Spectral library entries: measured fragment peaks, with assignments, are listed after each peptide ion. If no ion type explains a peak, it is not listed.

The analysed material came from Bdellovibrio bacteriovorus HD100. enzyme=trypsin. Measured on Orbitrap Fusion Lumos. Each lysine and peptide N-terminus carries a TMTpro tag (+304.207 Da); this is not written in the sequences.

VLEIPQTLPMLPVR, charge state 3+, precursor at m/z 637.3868
201.105=25 "internal-PM-CO"
226.118=193 "internal-PQ"
229.101=53 "internal-PM"
305.214=35 "cleaved tag"
309.155=269 "internal-PQT-H2O"
327.166=141 "internal-PQT"
342.184=40 "internal-LPM"
354.213=120 "y3-NH3"
356.712=106 "y6(2+)"
371.240=101 "y3"
376.288=33 "a1"
404.283=185 "b1"
440.250=16 "internal-IPQT"
467.297=19 "y4-NH3"
484.324=66 "y4"
517.367=156 "b2"
518.802=14 "y9-H2O(2+)"
567.327=15 "y10-H2O(2+)"
567.822=23 "y10-NH3(2+)"
576.332=20 "y10(2+)"
615.363=75 "y5"
618.414=72 "a3"
646.409=968 "b3"
695.391=36 "y6-NH3"
712.417=999 "y6"
731.499=80 "a4"
759.493=665 "b4"
825.501=113 "y7"
908.536=11 "y8-H2O"
926.548=229 "y8"
984.613=15 "b6"
1036.600=22 "y9-H2O"
1037.581=52 "y9-NH3"
1054.606=76 "y9"
1133.653=21 "y10-H2O"
1151.659=145 "y10"
ID confidence: 99%